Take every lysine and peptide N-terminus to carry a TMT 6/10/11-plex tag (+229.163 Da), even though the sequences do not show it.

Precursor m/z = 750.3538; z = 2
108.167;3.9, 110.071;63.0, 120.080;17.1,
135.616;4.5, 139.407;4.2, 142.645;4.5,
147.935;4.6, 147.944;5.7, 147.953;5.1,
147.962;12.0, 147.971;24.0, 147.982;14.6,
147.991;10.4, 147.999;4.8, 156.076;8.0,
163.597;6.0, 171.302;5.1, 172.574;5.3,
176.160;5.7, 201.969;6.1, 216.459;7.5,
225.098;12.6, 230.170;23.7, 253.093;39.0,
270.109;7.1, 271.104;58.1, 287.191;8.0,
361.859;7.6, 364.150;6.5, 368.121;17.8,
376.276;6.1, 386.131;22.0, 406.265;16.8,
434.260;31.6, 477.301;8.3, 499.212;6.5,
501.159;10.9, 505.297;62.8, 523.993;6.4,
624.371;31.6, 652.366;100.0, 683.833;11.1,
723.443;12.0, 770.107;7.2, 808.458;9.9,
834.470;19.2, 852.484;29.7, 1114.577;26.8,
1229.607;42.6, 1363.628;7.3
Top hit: GFAFVTFDDHD
ID confidence: 99%
Modifications: only the fixed ones; Monoisotopic mass: 1498.6931 Da; Mass error: -0.1 ppm; Intensity explained: 74%; Bond coverage: 9 of 10; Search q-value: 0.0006; Measured neutral mass: 1498.693 Da; Specificity: one end was not made by the enzyme
Matched peaks: 110.07 imm. H, 120.08 imm. F, 230.17 cleaved tag, 253.09 y2-H2O, 271.10 y2, 287.19 b1, 364.15 internal TFD, 368.12 y3-H2O, 386.13 y3, 406.27 a2, 434.26 b2, 477.30 a3, 501.16 y4, 505.30 b3, 624.37 a4, 652.37 b4, 683.83 b10 2+, 834.47 b6-H2O, 852.48 b6, 1114.58 b8, 1229.61 b9

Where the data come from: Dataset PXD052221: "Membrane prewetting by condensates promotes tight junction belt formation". The origin of the sample is Canis lupus familiaris. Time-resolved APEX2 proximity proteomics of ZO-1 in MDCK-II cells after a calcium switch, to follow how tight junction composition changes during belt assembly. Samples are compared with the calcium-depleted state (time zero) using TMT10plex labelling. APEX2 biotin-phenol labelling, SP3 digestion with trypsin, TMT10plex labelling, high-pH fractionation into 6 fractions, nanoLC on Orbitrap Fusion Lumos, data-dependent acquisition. Sample details: strain: MDCK-II. Proteolysis was carried out with trypsin. The instrument used was Orbitrap Fusion Lumos.